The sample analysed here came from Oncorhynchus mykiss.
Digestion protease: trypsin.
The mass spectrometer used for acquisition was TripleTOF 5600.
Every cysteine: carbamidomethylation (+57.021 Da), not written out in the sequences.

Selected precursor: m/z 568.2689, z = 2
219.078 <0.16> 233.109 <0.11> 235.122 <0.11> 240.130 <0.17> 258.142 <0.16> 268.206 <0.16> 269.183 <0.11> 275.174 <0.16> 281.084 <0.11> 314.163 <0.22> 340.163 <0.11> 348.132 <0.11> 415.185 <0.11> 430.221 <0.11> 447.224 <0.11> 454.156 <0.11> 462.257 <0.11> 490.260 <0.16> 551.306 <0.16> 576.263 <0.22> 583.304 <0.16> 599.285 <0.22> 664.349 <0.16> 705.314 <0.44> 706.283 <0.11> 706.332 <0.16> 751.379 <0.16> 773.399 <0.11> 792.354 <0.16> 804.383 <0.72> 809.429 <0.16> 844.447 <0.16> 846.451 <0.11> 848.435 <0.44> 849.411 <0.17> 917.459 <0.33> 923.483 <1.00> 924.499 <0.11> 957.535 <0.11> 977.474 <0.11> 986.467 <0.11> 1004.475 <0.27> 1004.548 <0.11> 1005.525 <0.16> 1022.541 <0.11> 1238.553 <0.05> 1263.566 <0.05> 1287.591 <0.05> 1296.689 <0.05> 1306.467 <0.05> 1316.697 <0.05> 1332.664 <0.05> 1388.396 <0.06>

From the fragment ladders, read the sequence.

With a charge of 2+, the precursor at m/z 568.2689 amounts to 1134.523 Da as a neutral molecule.

The y series is read from the C-terminus and starts from water plus a proton (19.018):
y2 275.174: +256.156 = tentatively K + Q, order unknown
y4 447.224: +172.050 = tentatively D + G, order unknown
y5 576.263: +129.039 = E
y6 705.314: +129.051 = E
y7 804.383: +99.069 = V
y8 917.459: +113.076 = L/I
y9 1004.475: +87.016 = S
Delta mass, final y ion to intact peptide (MH+): 131.06 = M

Putting the steps together: MSLVEE[gap 172.050][gap 256.156]. This is not a full sequence. Each L may be isoleucine.

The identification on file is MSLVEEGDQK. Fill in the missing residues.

Gap 172.050 -> GD (172.048)
Gap 256.156 -> QK (256.154)
Its calculated mass is 1134.523 Da, and the precursor gives 1134.523.

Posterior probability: 0.99
Fragment annotation: b2 = 219.078; y2-NH3 = 258.142; y2 = 275.174; int. VEEG = 415.185; y4 = 447.224; y5 = 576.263; y6 = 705.314; y7 = 804.383; y8 = 917.459; y9-H2O = 986.467; y9 = 1004.475